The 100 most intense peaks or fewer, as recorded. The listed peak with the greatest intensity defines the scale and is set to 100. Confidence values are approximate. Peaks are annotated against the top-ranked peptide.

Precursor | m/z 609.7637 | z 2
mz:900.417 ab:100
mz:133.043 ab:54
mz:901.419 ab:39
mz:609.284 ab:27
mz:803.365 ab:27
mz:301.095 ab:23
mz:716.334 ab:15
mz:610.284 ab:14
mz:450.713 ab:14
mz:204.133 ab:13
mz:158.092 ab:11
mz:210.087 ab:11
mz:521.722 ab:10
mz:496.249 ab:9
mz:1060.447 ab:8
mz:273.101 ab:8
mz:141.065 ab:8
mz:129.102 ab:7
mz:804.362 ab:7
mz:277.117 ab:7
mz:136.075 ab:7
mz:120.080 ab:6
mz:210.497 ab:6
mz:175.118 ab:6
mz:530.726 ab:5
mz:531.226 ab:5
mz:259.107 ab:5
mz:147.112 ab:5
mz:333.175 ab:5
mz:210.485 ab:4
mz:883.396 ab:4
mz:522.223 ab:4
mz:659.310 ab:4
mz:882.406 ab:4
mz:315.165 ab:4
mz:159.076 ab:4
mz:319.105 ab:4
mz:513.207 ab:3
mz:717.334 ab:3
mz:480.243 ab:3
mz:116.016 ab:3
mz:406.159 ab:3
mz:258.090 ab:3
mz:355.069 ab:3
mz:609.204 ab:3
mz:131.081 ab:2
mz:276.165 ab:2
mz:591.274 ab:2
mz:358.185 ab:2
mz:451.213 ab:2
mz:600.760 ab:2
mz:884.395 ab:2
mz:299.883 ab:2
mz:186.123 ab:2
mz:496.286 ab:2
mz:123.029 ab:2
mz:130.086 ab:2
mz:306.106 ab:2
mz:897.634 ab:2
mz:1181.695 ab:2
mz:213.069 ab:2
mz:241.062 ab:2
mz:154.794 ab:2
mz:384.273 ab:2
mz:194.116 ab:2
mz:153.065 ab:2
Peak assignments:
175.118 → y1
276.165 → y2
496.249 → y4
659.310 → y5
716.334 → y6
803.365 → y7
900.417 → y8
450.713 → y8^2+
1060.447 → y9
530.726 → y9^2+
159.076 → b2
319.105 → b3
158.092 → y1-NH3
882.406 → y8-H2O
883.396 → y8-NH3
521.722 → y9-H2O^2+
141.065 → b2-H2O
301.095 → b3-H2O
131.081 → a2
600.760 → prec-H2O^2+
258.090 → int(C[Carbamidomethyl]P)
133.043 → Imm-C(cam)
136.075 → Imm-Y
451.213 → y8^2+ isotope
522.223 → y9-H2O^2+ isotope
531.226 → y9^2+ isotope
717.334 → y6 isotope
804.362 → y7 isotope
884.395 → y8-NH3 isotope
901.419 → y8 isotope
Possible sequences:
1. GTC[Carbamidomethyl]PSGYGYTR	0.99
Chemical formula: C51H75N15O18S | Monoisotopic mass: 1217.5135 Da | Precursor mass error: -0.6 ppm | Share of listed intensity explained: 70% | Bonds covered: 8 of 10 | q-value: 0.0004 | Source protein: Kappa-actitoxin-Avd4e-like (LOC116288196, A0A6P8HE12) | Protein positions: 98-108 | Neutral mass: 1217.513 Da | Order not fixed by the main ion series: G1-T2, G8-Y9

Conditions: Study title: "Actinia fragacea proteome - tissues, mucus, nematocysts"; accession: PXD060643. The sample was prepared from Actinia fragacea. Sample conditions: extract: SDT buffer protein extract, trypsin digest. Digest: trypsin. The instrument was Q Exactive HF.